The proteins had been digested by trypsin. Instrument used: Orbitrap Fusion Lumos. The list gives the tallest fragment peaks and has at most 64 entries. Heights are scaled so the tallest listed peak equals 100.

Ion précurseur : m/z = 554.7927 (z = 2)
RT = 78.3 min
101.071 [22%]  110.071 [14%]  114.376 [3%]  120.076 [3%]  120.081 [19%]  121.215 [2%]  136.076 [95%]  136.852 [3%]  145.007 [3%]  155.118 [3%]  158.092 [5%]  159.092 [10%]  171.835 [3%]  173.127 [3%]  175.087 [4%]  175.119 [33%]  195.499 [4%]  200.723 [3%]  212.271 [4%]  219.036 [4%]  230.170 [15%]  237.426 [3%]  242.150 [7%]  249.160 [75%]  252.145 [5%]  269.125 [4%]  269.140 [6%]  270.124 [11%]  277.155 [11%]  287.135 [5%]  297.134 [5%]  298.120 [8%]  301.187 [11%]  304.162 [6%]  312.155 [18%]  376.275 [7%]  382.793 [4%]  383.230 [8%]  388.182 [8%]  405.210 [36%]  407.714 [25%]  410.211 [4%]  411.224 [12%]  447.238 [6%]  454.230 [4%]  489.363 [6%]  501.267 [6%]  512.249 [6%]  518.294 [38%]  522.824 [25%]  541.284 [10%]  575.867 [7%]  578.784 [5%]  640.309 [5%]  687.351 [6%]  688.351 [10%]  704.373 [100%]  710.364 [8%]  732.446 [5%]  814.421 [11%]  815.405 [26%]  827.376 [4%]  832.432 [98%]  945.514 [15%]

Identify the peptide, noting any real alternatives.
YLQWLTER
Chance of being right: 99%

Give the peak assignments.
immonium Q 101.071; immonium Y 136.076; y1-NH3 158.092; immonium W 159.092; y1 175.119; internal LQ 242.150; a2 249.160; b2 277.155; y2-NH3 287.135; y2 304.162; b3-NH3 388.182; b3 405.210; y6-H2O++ 407.714; y4-NH3 501.267; y4 518.294; b5-NH3 687.351; b5 704.373; y6-H2O 814.421; y6-NH3 815.405; y6 832.432; y7 945.514

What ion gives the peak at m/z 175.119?
The ion at m/z 175.119 is y1, corresponding to the last residue (R), charge 1+.

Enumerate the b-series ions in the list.
b2, b3 and b5.